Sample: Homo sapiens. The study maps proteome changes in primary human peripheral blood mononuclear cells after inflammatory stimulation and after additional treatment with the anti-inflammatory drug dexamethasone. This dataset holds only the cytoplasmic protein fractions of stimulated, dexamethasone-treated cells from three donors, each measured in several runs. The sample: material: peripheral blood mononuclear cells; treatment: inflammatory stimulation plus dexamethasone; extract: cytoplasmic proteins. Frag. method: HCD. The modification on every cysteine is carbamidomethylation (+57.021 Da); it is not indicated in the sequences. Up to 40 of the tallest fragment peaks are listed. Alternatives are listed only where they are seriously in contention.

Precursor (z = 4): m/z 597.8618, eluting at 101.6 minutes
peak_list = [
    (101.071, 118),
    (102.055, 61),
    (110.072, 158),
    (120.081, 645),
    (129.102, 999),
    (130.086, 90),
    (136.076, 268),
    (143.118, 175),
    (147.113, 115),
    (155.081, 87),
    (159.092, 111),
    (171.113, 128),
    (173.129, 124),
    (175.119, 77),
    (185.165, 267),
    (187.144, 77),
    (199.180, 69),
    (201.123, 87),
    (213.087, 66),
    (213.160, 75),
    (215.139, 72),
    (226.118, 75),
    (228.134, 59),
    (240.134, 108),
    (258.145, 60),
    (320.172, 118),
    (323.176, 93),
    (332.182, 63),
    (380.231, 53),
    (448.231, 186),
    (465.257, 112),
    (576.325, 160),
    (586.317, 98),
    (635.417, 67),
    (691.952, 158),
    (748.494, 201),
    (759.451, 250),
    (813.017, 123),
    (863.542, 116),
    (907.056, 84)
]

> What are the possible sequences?
RYQKSTELLIRKLPFQRLV - 99%

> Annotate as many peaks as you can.
101.071: Imm-Q
102.055: Imm-E
120.081: Imm-F
136.076: Imm-Y
213.160: y2-H2O+
320.172: b2+
323.176: b5-H2O++
332.182: b5++
380.231: y6++
448.231: b3+
576.325: b4+
635.417: y10++
691.952: y11++
748.494: y12++
759.451: y6+
813.017: y13++
863.542: y14++
907.056: y15++

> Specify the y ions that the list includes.
y6, y10, y11, y12, y13, y14 and y15.

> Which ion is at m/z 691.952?
m/z 691.952 is y11++: the last 11 residues (LIRKLPFQRLV), charge 2+.

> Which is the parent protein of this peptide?
Histone H3.3 (H3-3A, P84243), residues 54 to 72; it is shared, with other genes numbering 4.